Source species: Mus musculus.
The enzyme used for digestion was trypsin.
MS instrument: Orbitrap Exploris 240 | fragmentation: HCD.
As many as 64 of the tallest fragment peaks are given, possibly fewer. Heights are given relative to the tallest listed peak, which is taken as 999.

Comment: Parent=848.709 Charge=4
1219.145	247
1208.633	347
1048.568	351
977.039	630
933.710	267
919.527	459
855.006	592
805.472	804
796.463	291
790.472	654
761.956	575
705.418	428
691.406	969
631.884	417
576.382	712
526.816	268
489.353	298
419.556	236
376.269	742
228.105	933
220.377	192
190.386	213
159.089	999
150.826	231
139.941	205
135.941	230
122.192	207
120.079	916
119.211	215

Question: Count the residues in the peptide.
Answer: Residue count: 25.

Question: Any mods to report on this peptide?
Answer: Yes, as follows: a TMT 6/10/11-plex tag on K7 and a TMT 6/10/11-plex tag on K25.

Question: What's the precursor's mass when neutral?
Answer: Using (m/z − 1.00728) × 4, the mass is 3390.807 Da.

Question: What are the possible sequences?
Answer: RAIPQEK[+229.1629]PIFLSVEDTSFQWVDSLK[+229.1629] (secure)

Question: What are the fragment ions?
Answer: [(376.27, "y1"), (489.35, "y2"), (576.38, "y3"), (691.41, "y4"), (790.47, "y5"), (526.82, "b7^2"), (631.88, "b9^2"), (705.42, "b10^2"), (761.96, "b11^2"), (805.47, "b12^2"), (855.01, "b13^2"), (919.53, "b14^2"), (977.04, "b15^2"), (1208.63, "b19^2"), (796.46, "b12-18^2"), (120.08, "imm F"), (159.09, "imm W")]

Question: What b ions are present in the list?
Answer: b7, b9, b10, b11, b12, b13, b14, b15 and b19.

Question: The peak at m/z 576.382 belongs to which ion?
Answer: Assignment for m/z 576.382: y3, i.e. the last 3 residues (SLK), charge 1+.

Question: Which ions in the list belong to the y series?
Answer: y1, y2, y3, y4 and y5.